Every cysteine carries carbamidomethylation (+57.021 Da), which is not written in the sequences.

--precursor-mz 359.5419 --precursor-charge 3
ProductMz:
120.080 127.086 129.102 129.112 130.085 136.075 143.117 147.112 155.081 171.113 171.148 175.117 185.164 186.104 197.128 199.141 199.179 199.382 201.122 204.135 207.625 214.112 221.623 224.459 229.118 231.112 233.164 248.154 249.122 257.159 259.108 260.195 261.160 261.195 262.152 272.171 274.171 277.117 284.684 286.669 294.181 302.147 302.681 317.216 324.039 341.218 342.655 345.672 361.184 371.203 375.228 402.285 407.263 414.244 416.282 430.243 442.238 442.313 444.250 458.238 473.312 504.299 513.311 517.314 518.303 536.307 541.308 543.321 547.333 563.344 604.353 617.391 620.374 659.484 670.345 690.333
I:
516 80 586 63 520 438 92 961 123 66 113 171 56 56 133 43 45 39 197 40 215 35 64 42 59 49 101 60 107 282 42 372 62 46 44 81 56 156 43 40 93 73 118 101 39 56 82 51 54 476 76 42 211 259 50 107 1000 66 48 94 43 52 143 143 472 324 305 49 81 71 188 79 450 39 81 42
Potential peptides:
1) VRDAVEFLK [99%]
Molecular formula: C49H81N13O14
Monoisotopic mass: 1075.6026 Da
Mass error: +1.2 ppm
Cleavages seen: 6 of 8
From protein: N-acetyltransferase domain-containing protein (anat-1, G5EDH7)
Measured neutral mass: 1075.604 Da
Order not fixed by the main ion series: V1-D3
Peak annotations: 120.080 (b2-NH3++), 129.102 (y1-H2O), 129.112 (R immonium), 130.085 (y1-NH3), 143.117 (AV-CO internal), 147.112 (y1), 171.113 (AV internal), 186.104 (b3++), 201.122 (VE-CO internal), 204.135 (y3++), 221.623 (b4++), 229.118 (VE internal), 233.164 (FL-CO internal), 249.122 (EF-CO internal), 259.108 (EF-H2O internal), 260.195 (y2), 261.160 (FL internal), 262.152 (b5-H2O++), 277.117 (EF internal), 371.203 (b3), 407.263 (y3), 414.244 (a4), 442.238 (b4), 513.311 (a5), 536.307 (y4), 541.308 (b5), 670.345 (b6)

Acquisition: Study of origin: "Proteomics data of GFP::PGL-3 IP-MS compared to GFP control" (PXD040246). The sample was taken from Caenorhabditis elegans. Recorded for this sample: material: embryos; treatment: heat stress (26 °C); extract: GFP-Trap immunoprecipitation. Cleavage enzyme: trypsin. Note that the data were acquired on Orbitrap Exploris 480 with HCD fragmentation.